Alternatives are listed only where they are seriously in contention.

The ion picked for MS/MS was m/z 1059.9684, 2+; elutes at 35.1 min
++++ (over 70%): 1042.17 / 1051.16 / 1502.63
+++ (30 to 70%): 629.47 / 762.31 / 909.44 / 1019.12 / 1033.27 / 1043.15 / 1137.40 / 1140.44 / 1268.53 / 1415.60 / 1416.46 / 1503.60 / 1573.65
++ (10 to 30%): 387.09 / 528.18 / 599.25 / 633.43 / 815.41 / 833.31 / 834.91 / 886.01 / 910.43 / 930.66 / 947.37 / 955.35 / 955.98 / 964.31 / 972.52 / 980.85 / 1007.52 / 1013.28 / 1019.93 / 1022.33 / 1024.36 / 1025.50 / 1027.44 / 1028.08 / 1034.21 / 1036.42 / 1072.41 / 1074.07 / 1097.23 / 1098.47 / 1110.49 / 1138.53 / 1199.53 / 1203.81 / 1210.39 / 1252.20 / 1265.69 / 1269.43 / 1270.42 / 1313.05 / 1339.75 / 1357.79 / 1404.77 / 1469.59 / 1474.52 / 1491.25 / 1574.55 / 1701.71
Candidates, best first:
1) GTTGTQASFMDLFENDQEK, secure
Mods: none; Error: +0.5 ppm; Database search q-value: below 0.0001; Protein: Adenylosuccinate lyase (purB, A0AAC9QVI5); Location: 192-210; Measured neutral mass: 2117.922 Da
What each peak is: 387.09 is y3-NH3 | 528.18 is b6-H2O | 599.25 is b7-H2O | 762.31 is y6 | 833.31 is b9-H2O | 909.44 is y7 | 910.43 is y7 13C | 930.66 is y16^2 | 964.31 is b10-H2O | 980.85 is y17^2 | 1022.33 is y8 | 1051.16 is precursor-H2O^2 | 1137.40 is y9 | 1138.53 is y9 13C | 1210.39 is b12 | 1268.53 is y10 | 1269.43 is y10 13C | 1415.60 is y11 | 1416.46 is y11 13C | 1469.59 is b14-NH3 | 1502.63 is y12 | 1503.60 is y12 13C | 1573.65 is y13 | 1574.55 is y13 13C | 1701.71 is y14

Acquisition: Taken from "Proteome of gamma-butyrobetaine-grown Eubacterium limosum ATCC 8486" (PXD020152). Source species: Eubacterium limosum. Recorded for this sample: strain: ATCC 8486; genome: CP019962.1; material: cells; treatment: gamma-butyrobetaine as growth substrate; dose: 50 mM; medium: defined anaerobic low salt medium. Digestion was done with trypsin. MS/MS acquired on Orbitrap Fusion. Expect fragment mass errors of up to 0.5 m/z.